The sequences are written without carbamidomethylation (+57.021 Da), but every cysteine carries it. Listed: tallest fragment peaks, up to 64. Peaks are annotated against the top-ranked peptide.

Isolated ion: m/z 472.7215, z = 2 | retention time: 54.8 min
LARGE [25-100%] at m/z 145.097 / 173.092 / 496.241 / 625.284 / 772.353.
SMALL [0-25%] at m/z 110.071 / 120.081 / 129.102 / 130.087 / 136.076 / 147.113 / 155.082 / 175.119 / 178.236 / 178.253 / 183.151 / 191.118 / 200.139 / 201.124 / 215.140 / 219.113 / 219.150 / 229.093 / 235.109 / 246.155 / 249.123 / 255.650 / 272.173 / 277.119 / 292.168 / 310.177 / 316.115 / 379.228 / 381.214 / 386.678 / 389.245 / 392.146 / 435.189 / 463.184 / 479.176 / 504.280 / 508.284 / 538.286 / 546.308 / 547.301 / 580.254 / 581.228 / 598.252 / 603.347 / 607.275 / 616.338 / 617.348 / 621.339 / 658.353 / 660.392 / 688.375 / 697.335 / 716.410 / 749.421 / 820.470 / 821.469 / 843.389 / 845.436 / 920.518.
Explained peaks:
147.11	y1
310.18	y2
381.21	y3
496.24	y4
625.28	y5
772.35	y6
386.68	y6²⁺
843.39	y7
173.09	b2
129.10	y1-H2O
130.09	y1-NH3
607.28	y5-H2O
155.08	b2-H2O
145.10	a2
292.17	a3
191.12	int. AF-CO
219.11	int. AF
235.11	int. AY
249.12	int. FE-CO
277.12	int. FE
316.12	int. EDA
392.15	int. FED
463.18	int. AFED
479.18	int. EDAY
120.08	Imm-F
136.08	Imm-Y
Shortlist:
1. TAFEDAYK, 99%
PTMs: none; Formula: C43H61N9O15; Monoisotopic mass: 943.4287 Da; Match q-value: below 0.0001; Neutral mass: 943.428 Da; Order not shown by the fragments: none

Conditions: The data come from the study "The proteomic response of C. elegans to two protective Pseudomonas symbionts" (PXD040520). Material from Caenorhabditis elegans was analysed. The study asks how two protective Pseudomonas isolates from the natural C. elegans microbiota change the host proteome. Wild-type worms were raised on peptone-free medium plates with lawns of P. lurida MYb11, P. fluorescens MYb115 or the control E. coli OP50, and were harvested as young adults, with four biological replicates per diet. Conditions of this sample: material: whole body; genotype: wild type; treatment: Escherichia coli OP50 (control); time: 12 h post L4 (young adult); medium: peptone-free medium plates. Cleaved with trypsin. Tandem mass spectra were obtained on Orbitrap Fusion Lumos by means of HCD fragmentation.